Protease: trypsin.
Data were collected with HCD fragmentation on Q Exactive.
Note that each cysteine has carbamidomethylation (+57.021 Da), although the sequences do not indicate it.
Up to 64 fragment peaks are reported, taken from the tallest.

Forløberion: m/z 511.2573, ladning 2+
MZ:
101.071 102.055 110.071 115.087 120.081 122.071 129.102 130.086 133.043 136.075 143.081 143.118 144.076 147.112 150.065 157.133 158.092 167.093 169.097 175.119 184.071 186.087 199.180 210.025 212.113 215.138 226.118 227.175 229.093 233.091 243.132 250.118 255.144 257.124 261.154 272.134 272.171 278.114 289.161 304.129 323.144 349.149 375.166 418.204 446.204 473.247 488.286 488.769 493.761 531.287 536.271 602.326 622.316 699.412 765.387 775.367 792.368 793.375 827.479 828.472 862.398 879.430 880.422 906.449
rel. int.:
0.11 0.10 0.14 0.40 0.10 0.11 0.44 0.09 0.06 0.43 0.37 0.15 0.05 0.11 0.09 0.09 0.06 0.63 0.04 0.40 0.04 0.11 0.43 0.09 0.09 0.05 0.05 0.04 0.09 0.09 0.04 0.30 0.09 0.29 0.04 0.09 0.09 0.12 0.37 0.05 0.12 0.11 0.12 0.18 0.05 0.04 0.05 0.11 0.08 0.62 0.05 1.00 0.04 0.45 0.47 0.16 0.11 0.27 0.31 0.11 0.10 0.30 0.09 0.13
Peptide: AANYALENR
Certainty: confident, 99%
Alternative assignments: none
Modified residues: none; Formula: C43H68N14O15; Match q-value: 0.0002; Measured neutral mass: 1020.500 Da
Assigned peaks:
102.055 → immonium E
115.087 → a2
136.075 → immonium Y
143.081 → b2
158.092 → y1-NH3
175.119 → y1
186.087 → internal AN
215.138 → internal LE-CO
243.132 → internal LE
250.118 → internal NY-CO
257.124 → b3
272.134 → y2-NH3
278.114 → internal NY
289.161 → y2
349.149 → internal ANY
418.204 → y3
531.287 → y4
602.326 → y5
765.387 → y6
862.398 → y7-NH3
879.430 → y7